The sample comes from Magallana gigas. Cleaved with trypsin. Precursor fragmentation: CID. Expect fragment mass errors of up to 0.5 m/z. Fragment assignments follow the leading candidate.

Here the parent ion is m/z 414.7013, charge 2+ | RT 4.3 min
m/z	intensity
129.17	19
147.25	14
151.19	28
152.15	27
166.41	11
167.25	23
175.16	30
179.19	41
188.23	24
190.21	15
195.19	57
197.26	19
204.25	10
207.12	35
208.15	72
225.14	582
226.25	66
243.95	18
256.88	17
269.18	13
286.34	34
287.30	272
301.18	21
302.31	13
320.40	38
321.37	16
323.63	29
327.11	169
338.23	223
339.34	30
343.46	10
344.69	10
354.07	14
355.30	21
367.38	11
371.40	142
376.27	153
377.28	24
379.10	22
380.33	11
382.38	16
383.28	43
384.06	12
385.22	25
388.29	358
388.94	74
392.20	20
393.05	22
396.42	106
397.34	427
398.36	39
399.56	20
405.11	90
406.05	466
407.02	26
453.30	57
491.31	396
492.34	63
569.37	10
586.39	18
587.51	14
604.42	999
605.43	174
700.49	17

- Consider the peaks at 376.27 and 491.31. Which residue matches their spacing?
  A gap of 115.04 fits aspartate (D), residue mass 115.03.

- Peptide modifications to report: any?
  Nope.

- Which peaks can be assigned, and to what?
  175.16 = y1 | 376.27 = y3 | 491.31 = y4 | 604.42 = y5 | 371.40 = y6^2 | 225.14 = b2 | 338.23 = b3 | 453.30 = b4 | 207.12 = b2-H2O | 406.05 = prec-H2O^2 | 377.28 = y3 iso1 | 492.34 = y4 iso1 | 605.43 = y5 iso1

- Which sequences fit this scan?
  SHLDSNR
Match probability: 0.99

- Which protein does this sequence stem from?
  Ferrochelatase (A0A8W8P4L2), residues 367 to 373 (shared; other genes: 3).

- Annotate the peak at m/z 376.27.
  m/z 376.27: y3, the last 3 residues (SNR), charge 1+.